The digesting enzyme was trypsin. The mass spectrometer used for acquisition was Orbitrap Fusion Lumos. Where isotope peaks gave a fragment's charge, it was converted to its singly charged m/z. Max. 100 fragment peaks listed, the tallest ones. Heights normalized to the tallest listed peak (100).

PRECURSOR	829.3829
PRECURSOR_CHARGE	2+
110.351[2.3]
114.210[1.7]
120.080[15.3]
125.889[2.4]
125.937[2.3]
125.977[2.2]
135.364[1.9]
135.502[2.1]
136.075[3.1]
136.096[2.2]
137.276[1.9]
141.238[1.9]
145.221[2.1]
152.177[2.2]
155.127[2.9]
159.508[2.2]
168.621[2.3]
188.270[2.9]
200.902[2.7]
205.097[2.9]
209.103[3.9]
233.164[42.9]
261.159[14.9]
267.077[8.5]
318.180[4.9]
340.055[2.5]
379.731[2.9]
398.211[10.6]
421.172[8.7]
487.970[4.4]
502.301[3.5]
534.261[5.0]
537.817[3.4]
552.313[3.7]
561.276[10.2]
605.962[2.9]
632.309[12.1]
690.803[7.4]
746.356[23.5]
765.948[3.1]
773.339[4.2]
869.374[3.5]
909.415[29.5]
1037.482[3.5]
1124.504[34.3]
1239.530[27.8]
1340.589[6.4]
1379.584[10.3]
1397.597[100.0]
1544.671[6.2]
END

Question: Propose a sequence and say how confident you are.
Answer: IFGTDSQYNAYNEK[Label:13C(6)15N(2)]
Certainty: 99%
Other possibilities: none in contention

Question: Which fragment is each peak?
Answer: 120.080 is imm(F), 136.075 is imm(Y), 155.127 is y1, 205.097 is int. FG, 233.164 is a2, 261.159 is b2, 318.180 is b3, 398.211 is y3, 421.172 is int. FGTD, 534.261 is b5, 561.276 is y4, 632.309 is y5, 690.803 is y12-NH3 2+, 746.356 is y6, 909.415 is y7, 1037.482 is y8, 1124.504 is y9, 1239.530 is y10, 1340.589 is y11, 1379.584 is y12-H2O, 1397.597 is y12, 1544.671 is y13

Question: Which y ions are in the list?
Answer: y1, y3, y4, y5, y6, y7, y8, y9, y10, y11, y12 and y13.

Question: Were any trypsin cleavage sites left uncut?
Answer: Missed cleavages: none.

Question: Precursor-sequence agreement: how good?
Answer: Taking 829.3828 as the calculated m/z, the error equals +0.1 ppm.

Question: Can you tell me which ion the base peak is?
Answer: m/z 1397.597 is due to y12, that is, the last 12 residues (GTDSQYNAYNEK), charge 1+.